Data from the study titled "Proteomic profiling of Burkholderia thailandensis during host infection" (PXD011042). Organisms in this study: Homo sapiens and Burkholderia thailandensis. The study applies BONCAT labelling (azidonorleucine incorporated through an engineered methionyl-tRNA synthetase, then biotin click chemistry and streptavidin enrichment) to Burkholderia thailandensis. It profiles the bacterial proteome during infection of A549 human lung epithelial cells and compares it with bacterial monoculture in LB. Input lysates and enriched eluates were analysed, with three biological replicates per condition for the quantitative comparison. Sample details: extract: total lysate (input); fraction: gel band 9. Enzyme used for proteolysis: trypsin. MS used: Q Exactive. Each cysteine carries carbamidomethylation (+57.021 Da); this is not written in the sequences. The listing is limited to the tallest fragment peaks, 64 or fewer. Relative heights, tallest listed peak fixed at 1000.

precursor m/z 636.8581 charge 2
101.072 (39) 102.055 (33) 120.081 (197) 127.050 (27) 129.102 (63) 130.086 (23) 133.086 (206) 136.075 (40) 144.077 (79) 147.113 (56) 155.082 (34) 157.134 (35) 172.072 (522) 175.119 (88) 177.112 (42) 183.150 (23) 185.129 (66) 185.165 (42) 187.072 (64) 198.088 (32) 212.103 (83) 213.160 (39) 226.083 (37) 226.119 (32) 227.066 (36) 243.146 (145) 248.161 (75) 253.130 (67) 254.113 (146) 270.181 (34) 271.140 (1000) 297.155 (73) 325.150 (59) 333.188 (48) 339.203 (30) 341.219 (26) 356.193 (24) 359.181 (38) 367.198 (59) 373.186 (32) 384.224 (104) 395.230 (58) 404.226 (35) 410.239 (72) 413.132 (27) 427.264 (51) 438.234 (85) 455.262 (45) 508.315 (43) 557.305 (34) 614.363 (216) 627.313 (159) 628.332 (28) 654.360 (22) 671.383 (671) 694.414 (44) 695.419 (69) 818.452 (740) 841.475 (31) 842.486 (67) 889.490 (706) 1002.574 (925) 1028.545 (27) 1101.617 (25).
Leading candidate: NGVLAFGPLAGTR (confidence 99%)
Modifications: none | Elemental formula: C57H93N17O16 | Precursor error: +2.4 ppm | Intensity explained: 78% | Bonds covered: 9 of 12 | Protein match: DUF306 domain-containing protein (C7S16_2397, A0AAW9D1H4) | Position in protein: 122-134 | Protein's organism: Burkholderia thailandensis
Fragment matches:
* 271.140 = b3
* 1002.574 = y10
* 818.452 = y8
* 889.490 = y9
* 671.383 = y7
* 172.072 = b2
* 614.363 = y6
* 120.081 = F immonium
* 254.113 = b3-NH3
* 243.146 = a3
* 384.224 = b4
* 175.119 = y1
* 438.234 = b5-NH3
* 144.077 = a2
* 253.130 = b3-H2O
* 185.129 = internal LA
* 367.198 = b4-NH3
* 427.264 = a5
* 333.188 = y3
* 455.262 = b5
* 185.165 = internal VL-CO
* 213.160 = internal VL
* 404.226 = y4
* 157.134 = internal LA-CO
* 270.181 = internal GVL
* 155.082 = internal GP
* 373.186 = internal AFGP
* 339.203 = internal GPLA
* 341.219 = internal GVLA
* 654.360 = y7-NH3